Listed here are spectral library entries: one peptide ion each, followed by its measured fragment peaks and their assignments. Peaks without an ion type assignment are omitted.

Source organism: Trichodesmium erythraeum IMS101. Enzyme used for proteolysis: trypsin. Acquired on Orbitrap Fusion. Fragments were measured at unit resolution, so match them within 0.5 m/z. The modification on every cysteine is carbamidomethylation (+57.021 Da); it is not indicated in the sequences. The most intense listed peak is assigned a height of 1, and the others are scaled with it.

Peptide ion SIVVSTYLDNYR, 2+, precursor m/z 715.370
136.14|0.177 = imm. Y
173.16|0.616 = a2
175.12|0.170 = y1
201.09|1.000 = b2
300.21|0.415 = b3
371.20|0.128 = a4
435.15|0.092 = y3-NH3
452.21|0.457 = y3
453.22|0.153 = y3 M+1
567.25|0.123 = y4
680.30|0.255 = y5
681.30|0.142 = y5 M+1
843.33|0.226 = y6
944.46|0.162 = y7
1031.47|0.774 = y8
1032.39|0.645 = y8 M+1
1130.46|0.335 = y9
1229.52|0.112 = y10
ID confidence: secure, 99%

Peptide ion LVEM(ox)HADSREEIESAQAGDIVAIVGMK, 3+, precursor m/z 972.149
185.10|0.394 = a2
213.16|0.352 = b2
335.18|0.570 = y3
342.18|0.259 = b3
434.19|0.628 = y4
618.29|0.395 = y6
657.30|0.292 = b11²⁺ or b18³⁺
717.45|0.427 = y7
778.41|0.311 = b13²⁺
812.36|0.371 = b7
812.83|0.220 = b14-H2O²⁺
822.36|0.423 = b14²⁺
830.53|0.271 = y8
848.39|0.256 = b15-H2O²⁺
1002.45|0.565 = y10
1043.43|1.000 = b19²⁺
1052.46|0.290 = y20²⁺
1073.53|0.532 = y11
1074.59|0.252 = y11 M+1
1099.45|0.328 = b20²⁺
1140.51|0.240 = b21-NH3²⁺ or b21-H2O²⁺
1145.43|0.296 = y22²⁺
1214.07|0.316 = y23²⁺
ID confidence: secure, 99%

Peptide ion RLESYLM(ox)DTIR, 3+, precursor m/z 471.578
136.09|0.399 = imm. Y
175.13|0.288 = y1
195.13|0.179 = y3²⁺
288.19|0.137 = y2
326.14|0.118 = y5²⁺
389.20|0.313 = y3
399.23|0.226 = b3
469.21|0.253 = b4-NH3
486.26|0.368 = b4
504.31|0.507 = y4
505.30|0.149 = y4 M+1
649.36|1.000 = b5
650.34|0.218 = b5 M+1
651.28|0.338 = y5
652.27|0.167 = y5 M+1
762.37|0.280 = b6
ID confidence: secure, 99%